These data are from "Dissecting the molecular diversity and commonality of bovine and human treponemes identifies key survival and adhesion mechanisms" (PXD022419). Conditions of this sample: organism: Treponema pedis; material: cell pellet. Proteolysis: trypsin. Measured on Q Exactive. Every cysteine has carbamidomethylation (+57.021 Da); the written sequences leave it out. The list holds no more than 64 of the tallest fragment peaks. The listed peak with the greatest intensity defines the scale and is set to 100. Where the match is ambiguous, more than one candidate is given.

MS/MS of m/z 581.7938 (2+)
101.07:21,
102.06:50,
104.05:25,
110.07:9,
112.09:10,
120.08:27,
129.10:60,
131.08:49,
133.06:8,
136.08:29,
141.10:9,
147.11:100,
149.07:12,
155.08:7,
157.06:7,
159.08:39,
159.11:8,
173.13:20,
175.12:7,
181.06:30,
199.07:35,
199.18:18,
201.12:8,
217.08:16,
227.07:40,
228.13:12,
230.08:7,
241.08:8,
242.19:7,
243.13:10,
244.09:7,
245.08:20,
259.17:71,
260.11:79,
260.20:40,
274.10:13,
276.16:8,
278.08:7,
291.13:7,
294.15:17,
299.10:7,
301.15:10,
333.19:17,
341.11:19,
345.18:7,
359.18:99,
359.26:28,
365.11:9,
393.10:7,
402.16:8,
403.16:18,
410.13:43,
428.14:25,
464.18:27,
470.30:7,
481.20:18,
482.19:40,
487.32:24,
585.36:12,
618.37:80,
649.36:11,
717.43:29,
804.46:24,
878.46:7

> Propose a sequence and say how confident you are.
EDNSVMQVIK, near certain, 99%

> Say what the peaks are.
147.11 y1+ | 260.20 y2+ | 359.26 y3+ | 487.32 y4+ | 618.37 y5+ | 717.43 y6+ | 804.46 y7+ | 245.08 b2+ | 129.10 y1-H2O+ | 242.19 y2-H2O+ | 470.30 y4-NH3+ | 227.07 b2-H2O+ | 341.11 b3-H2O+ | 428.14 b4-H2O+ | 102.06 a1+ | 217.08 a2+ | 301.15 int. NSV | 359.18 int. VMQ | 101.07 Imm-Q | 104.05 Imm-M

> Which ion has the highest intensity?
For m/z 147.11, the assignment is y1+: the last residue (K), charge 1+.

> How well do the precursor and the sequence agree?
Taking 581.7923 as the calculated m/z, the error equals +2.6 ppm.

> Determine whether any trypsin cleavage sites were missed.
No, none.